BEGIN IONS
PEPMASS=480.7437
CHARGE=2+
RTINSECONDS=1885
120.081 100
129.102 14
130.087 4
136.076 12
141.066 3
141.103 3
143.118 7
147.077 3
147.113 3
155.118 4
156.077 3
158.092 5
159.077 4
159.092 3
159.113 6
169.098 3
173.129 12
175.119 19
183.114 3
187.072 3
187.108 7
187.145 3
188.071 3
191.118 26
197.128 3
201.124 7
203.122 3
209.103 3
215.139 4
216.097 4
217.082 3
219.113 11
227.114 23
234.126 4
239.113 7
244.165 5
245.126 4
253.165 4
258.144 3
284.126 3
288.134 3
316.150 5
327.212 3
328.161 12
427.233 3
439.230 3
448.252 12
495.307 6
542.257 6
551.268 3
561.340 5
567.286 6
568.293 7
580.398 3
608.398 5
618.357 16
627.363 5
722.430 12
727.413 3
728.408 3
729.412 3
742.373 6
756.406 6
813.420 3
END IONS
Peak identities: 227.114 y2 +HA, 328.161 y3 +T, 427.233 y4 +V, 542.257 y5 +D, 742.373 y7 +SL, 813.420 y8 +A, 219.113 b2 +FA, 209.103 y2-H2O, 288.134 b3-H2O, 191.118 a2, 316.150 internal SLD, 120.081 imm F
Call: FASLDVTHA
Probability: 99%
Modifications: none
Elemental formula: C43H65N11O14
Monoisotopic mass: 959.4712 Da
Mass error: +1.7 ppm
Neutral mass: 959.473 Da
Cleavage: one end was not made by the enzyme

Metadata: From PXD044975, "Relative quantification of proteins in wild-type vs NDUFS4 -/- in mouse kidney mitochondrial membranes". This sample is of Mus musculus origin. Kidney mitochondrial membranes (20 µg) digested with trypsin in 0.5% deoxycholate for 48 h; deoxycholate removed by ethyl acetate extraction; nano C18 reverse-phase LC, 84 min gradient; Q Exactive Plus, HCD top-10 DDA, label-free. Recorded for this sample: material: kidney mitochondrial membranes; genotype: wild type; health: healthy; time: age 4-5 weeks. The proteins were cleaved with trypsin. Precursor fragmentation: HCD.